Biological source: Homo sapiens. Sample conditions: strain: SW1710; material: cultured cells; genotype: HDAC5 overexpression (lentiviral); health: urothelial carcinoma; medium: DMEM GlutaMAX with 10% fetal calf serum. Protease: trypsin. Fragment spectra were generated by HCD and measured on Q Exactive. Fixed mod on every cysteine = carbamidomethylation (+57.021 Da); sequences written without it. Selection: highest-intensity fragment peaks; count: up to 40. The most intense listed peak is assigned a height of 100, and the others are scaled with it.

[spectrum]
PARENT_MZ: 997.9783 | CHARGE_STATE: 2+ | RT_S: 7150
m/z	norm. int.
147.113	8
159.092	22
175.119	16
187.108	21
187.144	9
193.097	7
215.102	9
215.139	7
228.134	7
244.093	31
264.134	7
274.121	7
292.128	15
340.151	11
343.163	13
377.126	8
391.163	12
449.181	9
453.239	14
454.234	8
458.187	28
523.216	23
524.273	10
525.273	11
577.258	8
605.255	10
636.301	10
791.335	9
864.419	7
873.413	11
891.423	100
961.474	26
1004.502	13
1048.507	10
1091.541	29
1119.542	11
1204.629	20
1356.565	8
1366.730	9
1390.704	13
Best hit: DVQDFWISLPGTLCSEK (almost certain)
Molecular formula: C89H135N21O29S | Calculated mass: 1993.9455 Da | Precursor mass error: -1.7 ppm | Bond coverage: 11 of 16 | Neutral mass: 1993.942 Da | Order taken from the database: D1-V2, P10-T12, C14-E16
Ions assigned: 147.113 is y1, 159.092 is W immonium, 187.108 is a2, 187.144 is int TL-CO, 215.102 is b2, 215.139 is int TL, 228.134 is int VQ, 244.093 is int QD, 274.121 is int LC, 343.163 is b3, 391.163 is int QDF, 449.181 is int DFW, 458.187 is b4, 523.216 is y4, 577.258 is a5, 605.255 is b5, 636.301 is y5, 791.335 is b6, 873.413 is y8-H2O, 891.423 is y8, 1004.502 is y9, 1091.541 is y10, 1204.629 is y11, 1390.704 is y12